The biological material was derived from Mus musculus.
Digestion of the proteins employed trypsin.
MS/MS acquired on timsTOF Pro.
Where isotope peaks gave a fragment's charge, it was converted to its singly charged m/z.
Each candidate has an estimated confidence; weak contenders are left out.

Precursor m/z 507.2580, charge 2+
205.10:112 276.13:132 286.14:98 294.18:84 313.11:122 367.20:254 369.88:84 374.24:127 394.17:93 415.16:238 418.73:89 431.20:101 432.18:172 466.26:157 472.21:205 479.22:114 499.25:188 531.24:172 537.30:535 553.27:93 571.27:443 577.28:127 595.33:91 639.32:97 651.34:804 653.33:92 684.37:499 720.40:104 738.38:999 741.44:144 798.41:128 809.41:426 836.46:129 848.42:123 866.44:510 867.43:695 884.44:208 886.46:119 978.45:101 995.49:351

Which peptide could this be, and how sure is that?
FGASGGYIGGK [almost certain]

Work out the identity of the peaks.
374.24: y(4)+; 537.30: y(5)+; 651.34: y(7)+; 738.38: y(8)+; 809.41: y(9)+; 866.44: y(10)+; 205.10: b(2)+; 276.13: b(3)+; 848.42: y(10)-H2O+

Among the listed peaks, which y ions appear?
y4, y5, y7, y8, y9 and y10.